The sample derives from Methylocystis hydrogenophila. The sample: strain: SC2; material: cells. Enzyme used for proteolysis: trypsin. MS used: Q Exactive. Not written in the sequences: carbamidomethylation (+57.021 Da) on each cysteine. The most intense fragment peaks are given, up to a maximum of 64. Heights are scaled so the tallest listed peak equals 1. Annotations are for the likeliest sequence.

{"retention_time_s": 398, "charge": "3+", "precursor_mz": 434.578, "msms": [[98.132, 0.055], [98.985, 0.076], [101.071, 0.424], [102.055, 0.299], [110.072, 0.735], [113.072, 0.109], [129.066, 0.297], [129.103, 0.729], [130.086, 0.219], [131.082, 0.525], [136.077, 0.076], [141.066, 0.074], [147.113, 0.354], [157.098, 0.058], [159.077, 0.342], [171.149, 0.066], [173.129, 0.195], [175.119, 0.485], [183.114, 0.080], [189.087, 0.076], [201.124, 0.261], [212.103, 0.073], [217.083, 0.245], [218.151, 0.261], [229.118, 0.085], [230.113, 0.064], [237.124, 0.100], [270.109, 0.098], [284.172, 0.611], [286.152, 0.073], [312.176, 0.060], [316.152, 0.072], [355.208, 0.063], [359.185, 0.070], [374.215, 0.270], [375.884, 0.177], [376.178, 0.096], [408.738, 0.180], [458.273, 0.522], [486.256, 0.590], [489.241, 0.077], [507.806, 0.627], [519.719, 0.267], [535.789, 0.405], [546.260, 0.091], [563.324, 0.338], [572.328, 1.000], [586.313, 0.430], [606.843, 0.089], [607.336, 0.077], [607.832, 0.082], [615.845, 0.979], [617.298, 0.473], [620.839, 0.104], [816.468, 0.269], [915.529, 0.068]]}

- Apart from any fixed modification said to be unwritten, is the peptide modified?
  Modifications to report: none.

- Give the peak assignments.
  102.055 Imm-E, 129.103 y1-18, 130.086 y1-17, 131.082 a2, 141.066 b2-18, 147.113 y1, 159.077 b2, 189.087 internal-SE-28, 201.124 y2-17, 217.083 internal-SE, 218.151 y2, 229.118 internal-EV, 270.109 b3-18, 316.152 internal-SEV, 408.738 y7^2+, 458.273 y8^2+, 486.256 b5, 507.806 y9^2+, 563.324 y10-18^2+, 572.328 y10^2+, 606.843 y11-18^2+, 607.336 y11-17^2+, 615.845 y11^2+, 816.468 y7

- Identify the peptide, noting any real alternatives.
  ASEVVAKRNEAK
Conf.: 99%

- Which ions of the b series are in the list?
  b2 and b5.